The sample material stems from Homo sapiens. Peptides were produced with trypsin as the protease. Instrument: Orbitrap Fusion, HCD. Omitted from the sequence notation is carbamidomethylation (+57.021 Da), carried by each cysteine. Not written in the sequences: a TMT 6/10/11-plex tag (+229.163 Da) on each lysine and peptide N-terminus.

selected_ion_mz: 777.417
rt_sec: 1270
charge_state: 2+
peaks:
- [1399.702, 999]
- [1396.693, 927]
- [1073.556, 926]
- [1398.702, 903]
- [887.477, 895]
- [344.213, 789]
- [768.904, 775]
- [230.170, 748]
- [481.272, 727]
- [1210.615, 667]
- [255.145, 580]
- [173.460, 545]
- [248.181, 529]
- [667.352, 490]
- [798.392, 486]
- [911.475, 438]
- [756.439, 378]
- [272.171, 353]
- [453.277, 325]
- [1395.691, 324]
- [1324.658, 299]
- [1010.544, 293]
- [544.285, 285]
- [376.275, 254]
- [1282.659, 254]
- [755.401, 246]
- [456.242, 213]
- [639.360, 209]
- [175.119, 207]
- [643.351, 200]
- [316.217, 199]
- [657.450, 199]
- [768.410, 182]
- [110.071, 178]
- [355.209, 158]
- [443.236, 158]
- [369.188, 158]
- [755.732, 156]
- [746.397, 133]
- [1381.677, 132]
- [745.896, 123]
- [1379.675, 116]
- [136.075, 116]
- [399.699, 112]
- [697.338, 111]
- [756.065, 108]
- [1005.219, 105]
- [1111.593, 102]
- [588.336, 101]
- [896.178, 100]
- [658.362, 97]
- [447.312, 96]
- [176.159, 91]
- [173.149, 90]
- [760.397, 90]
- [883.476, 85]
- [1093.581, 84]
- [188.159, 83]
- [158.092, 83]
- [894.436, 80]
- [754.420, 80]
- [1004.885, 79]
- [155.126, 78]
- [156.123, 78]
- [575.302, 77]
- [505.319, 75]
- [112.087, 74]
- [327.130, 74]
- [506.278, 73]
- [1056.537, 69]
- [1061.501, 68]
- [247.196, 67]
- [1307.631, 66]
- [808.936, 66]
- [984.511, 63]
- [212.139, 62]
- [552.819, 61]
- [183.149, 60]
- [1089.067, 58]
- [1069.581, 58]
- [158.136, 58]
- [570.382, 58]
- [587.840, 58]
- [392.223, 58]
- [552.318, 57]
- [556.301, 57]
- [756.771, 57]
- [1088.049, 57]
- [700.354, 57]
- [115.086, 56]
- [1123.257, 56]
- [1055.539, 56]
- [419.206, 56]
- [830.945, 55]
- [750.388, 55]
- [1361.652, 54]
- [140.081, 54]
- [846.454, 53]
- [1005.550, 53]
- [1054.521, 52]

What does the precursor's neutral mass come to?
Computed: 1552.819 Da. Method: (m/z − 1.00728) × 2.

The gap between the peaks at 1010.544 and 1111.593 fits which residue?
For a gap of 101.049, the match is threonine (T), with residue mass 101.048.

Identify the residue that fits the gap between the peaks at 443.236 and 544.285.
Difference 101.049, in line with threonine (T) (residue mass 101.048).

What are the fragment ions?
- 1073.556: y9
- 887.477: y8
- 344.213: b1
- 768.904: p-NH3^2+
- 230.170: whole tag
- 481.272: b2
- 1210.615: y10
- 255.145: y2-NH3
- 667.352: b3
- 798.392: b4
- 911.475: b5
- 756.439: y7
- 272.171: y2
- 453.277: a2
- 1010.544: b6
- 544.285: y5
- 1282.659: b9
- 456.242: b5^2+
- 639.360: a3
- 175.119: y1
- 643.351: y6
- 316.217: a1
- 768.410: p-H2O^2+
- 110.071: H immonium
- 443.236: y4
- 369.188: y3-NH3
- 1111.593: b7
- 883.476: a5
- 1093.581: b7-H2O
- 158.092: y1-NH3
- 112.087: R-NH3 immonium
- 1056.537: y9-NH3
- 556.301: b7^2+
- 1055.539: y9-H2O

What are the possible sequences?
{"NHWMLVTGNPR": 0.99}

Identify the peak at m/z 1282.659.
m/z 1282.659 is assigned as b9, that is, the first 9 residues (NHWMLVTGN), charge 1+.

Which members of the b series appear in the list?
b1, b2, b3, b4, b5, b6, b7 and b9.

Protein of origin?
Cilia- and flagella-associated protein 161 (CFAP161, Q6P656), residues 262 to 272.

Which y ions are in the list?
y1, y2, y4, y5, y6, y7, y8, y9 and y10.